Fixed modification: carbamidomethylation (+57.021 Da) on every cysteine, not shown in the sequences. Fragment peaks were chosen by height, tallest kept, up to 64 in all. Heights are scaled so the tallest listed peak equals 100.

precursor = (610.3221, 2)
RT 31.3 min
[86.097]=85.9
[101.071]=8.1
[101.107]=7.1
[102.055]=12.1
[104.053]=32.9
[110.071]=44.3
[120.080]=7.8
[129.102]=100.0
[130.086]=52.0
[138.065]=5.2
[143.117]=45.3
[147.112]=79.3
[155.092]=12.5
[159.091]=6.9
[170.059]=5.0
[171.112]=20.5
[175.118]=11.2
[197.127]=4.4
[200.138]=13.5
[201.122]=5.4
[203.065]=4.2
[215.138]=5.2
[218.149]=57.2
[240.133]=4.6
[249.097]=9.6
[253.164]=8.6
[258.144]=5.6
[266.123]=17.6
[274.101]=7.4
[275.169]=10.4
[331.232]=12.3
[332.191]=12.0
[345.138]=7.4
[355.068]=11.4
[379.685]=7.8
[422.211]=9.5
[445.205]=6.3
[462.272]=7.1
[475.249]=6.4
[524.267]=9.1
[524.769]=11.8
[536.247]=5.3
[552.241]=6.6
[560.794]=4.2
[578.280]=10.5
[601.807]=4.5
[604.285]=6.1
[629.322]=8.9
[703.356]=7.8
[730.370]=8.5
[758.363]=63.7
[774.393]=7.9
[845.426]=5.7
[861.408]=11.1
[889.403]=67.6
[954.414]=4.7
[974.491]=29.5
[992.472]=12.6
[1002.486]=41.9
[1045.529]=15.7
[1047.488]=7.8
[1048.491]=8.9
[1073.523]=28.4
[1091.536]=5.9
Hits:
- LRETEEMLAK [very strong]
PTMs: none
Calculated mass: 1218.6278 Da
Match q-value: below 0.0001
From protein: Charged multivesicular body protein 4c-like (chmp4ba, A0A671UQ97)
Residues: 27-36
Organism: Sparus aurata
Neutral mass: 1218.630 Da
Order not fixed by the main ion series: L1-E5
Fragment ions:
* 129.10 = y1-H2O
* 86.10 = Imm-L/I
* 147.11 = y1
* 889.40 = b7
* 758.36 = b6
* 218.15 = y2
* 130.09 = y1-NH3
* 1002.49 = b8
* 104.05 = Imm-M
* 974.49 = a8
* 1073.52 = b9
* 1045.53 = a9
* 200.14 = y2-H2O
* 331.23 = y3
* 102.06 = Imm-E
* 861.41 = a7
* 629.32 = b5
* 253.16 = b2-NH3
* 730.37 = a6
* 379.69 = b6²⁺
* 462.27 = y4
* 101.11 = Imm-K
* 445.21 = b7²⁺
* 201.12 = y2-NH3
* 601.81 = p-NH3²⁺

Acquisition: Source organism: Sparus aurata. The sample: material: skin mucus; treatment: hypoxia. Proteins were proteolysed with trypsin. Mass spectrometer used: Q Exactive.